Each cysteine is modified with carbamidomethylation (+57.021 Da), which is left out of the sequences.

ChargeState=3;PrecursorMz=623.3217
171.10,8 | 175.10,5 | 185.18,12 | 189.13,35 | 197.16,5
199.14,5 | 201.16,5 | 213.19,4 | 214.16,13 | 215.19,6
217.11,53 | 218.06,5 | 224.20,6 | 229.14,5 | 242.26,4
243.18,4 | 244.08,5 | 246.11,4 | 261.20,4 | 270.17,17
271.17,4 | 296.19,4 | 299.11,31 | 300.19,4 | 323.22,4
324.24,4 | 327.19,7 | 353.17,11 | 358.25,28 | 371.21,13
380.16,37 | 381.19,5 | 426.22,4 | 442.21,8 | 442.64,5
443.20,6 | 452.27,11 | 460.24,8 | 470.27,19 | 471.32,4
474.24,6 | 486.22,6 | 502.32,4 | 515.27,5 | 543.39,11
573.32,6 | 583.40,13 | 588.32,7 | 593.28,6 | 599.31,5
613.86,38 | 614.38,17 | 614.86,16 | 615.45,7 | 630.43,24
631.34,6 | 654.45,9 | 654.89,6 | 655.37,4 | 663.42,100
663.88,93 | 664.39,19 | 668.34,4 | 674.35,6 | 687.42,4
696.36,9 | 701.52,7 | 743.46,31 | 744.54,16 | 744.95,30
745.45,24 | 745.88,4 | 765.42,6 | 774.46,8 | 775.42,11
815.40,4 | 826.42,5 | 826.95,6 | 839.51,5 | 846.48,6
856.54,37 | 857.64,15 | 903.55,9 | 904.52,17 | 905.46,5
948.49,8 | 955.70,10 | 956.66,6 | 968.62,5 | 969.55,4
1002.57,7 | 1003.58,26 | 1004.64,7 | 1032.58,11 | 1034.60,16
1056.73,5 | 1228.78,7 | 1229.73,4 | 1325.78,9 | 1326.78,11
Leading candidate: SEYYPGDTVIISGKPNK
Chance of being right: 99%
Alternatives: none
Molecular formula: C84H130N20O28 | Precursor mass error: +3.7 ppm | Explained intensity: 42% | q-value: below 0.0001 | Protein's organism: Nitrosopumilus maritimus | Residues the ladder does not order: S1-E2, G6-D7, N16-K17
What each peak is:
ion	m/z
y2	261.20
y3	358.25
y4	486.22
y5	543.39
y6	630.43
y7	743.46
y8	856.54
y9	955.70
y10	1056.73
y10+++	353.17
y12	1228.78
y13	1325.78
y14++	744.95
y15++	826.42
b2	217.11
b3	380.16
y2-H2O	243.18
y8-NH3	839.51
b2-H2O	199.14
a2	189.13
a4	515.27
b12-H2O++ or y13-H2O++	654.45
y13++ or b12++	663.42
b3 isotope	381.19
y6 isotope	631.34
y7 isotope	744.54
y8 isotope	857.64
y9 isotope	956.66
y12 isotope	1229.73

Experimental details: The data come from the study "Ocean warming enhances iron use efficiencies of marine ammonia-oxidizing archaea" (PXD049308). Sample source (organism): Nitrosopumilus maritimus SCM1. Recorded for this sample: strain: SCM1; material: whole cells; medium: trace metal clean medium with 1 mM ammonia. Proteolysis was carried out with trypsin. Instrument | Orbitrap Fusion. Fragment masses are of low resolution, good to about 0.5 m/z.